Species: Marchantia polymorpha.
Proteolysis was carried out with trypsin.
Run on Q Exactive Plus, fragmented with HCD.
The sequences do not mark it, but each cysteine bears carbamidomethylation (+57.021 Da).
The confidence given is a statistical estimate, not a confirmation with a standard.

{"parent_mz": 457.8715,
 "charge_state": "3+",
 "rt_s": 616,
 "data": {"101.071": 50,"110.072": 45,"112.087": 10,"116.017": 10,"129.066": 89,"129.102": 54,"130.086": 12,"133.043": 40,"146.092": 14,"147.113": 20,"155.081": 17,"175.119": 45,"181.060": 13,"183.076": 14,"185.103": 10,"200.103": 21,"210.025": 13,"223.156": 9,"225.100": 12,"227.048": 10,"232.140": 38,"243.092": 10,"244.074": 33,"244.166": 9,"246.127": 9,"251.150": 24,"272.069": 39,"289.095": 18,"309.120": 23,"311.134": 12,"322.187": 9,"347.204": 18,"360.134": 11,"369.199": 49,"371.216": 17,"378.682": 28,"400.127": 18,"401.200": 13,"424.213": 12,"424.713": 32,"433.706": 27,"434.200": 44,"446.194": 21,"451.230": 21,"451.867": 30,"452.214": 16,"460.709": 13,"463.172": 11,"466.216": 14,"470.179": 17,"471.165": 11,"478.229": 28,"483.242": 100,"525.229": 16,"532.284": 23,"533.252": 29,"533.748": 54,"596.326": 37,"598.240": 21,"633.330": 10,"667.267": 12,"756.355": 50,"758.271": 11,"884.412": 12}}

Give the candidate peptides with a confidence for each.
QCQAQCINHGR
ID confidence: secure

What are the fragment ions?
a1 at 101.071; imm(H) at 110.072; imm(R-17) at 112.087; imm(C(cam)) at 133.043; y1 at 175.119; y3^2+ at 185.103; int. QA at 200.103; y2 at 232.140; b2-17 at 272.069; b2 at 289.095; int. CQA at 360.134; y3 at 369.199; y6^2+ at 378.682; b3-17 at 400.127; y7-17^2+ at 434.200; p-18^3+ at 451.867; y4-17 at 466.216; b4-18 at 470.179; b4-17 at 471.165; y8^2+ at 478.229; y4 at 483.242; y9-17^2+ at 533.748; y5 at 596.326; b5-18 at 598.240; y6 at 756.355; b6-18 at 758.271; y7 at 884.412

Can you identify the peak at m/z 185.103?
The annotation at m/z 185.103 is y3^2+, which stands for the last 3 residues (HGR), charge 2+.